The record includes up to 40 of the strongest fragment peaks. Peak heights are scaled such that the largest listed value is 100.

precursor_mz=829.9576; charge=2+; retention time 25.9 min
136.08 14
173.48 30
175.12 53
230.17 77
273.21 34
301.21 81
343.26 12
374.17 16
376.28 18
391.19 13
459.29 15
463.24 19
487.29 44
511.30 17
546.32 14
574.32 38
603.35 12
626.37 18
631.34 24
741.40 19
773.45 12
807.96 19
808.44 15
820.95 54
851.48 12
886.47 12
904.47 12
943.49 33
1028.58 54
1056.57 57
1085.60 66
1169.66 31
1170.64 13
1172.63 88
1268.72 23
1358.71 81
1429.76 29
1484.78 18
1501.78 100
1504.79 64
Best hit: (tmt)-AWSGPGTGLLVSER
ID confidence: secure
Mods: a TMT 6/10/11-plex tag on the N-terminus
Monoisotopic mass: 1657.8991 Da
Precursor mass error: +1.0 ppm
Share of listed intensity explained: 70%
Bonds covered: 10 of 13
From protein: Protein BCCIP homolog (CHLRE_03g200991v5, A0A2K3DZK3)
Residues: 201-214
Species: Chlamydomonas reinhardtii
Residues whose order the peaks leave open: P5-T7, S12-E13
Peak assignments: 175.12 (y1); 230.17 (cleaved tag); 273.21 (a1); 301.21 (b1); 374.17 (y3-NH3); 391.19 (y3); 459.29 (a2); 487.29 (b2); 546.32 (a3); 574.32 (b3); 603.35 (y5); 631.34 (b4); 773.45 (y7); 820.95 (parent-H2O++); 886.47 (b7); 943.49 (b8); 1028.58 (y10); 1056.57 (b9); 1085.60 (y11); 1169.66 (b10); 1172.63 (y12); 1268.72 (b11); 1358.71 (y13); 1484.78 (b13)

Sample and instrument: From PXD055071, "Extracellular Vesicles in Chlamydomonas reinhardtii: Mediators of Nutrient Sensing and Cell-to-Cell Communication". Organism of origin: Chlamydomonas reinhardtii. The digesting enzyme was trypsin. The measurements used Orbitrap Fusion as the mass spectrometer and HCD for fragmentation.